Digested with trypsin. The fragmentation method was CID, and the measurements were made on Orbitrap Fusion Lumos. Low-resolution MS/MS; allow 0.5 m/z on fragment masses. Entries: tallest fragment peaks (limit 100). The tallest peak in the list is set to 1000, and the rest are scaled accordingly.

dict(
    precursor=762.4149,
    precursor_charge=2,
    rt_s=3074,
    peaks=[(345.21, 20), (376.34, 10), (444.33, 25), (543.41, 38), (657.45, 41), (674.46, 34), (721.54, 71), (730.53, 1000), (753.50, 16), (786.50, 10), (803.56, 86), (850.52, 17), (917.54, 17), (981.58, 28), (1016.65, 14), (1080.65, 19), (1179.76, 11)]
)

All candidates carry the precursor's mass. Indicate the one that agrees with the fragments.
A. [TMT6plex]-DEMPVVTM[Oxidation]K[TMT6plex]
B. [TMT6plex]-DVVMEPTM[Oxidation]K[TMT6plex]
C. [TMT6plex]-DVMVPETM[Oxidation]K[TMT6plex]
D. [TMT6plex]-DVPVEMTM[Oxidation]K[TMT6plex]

B, which is [TMT6plex]-DVVMEPTM[Oxidation]K[TMT6plex]. Counting the matched b and y ions gives 3 for A, 11 for B, 8 for C and 5 for D.

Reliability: secure, 99%
Labelled peaks: y1 at 376.34 | b2 at 444.33 | b3 at 543.41 | b4-NH3 at 657.45 | b4 at 674.46 | y4 at 721.54 | b5 at 803.56 | y6 at 981.58 | y7 at 1080.65 | y8 at 1179.76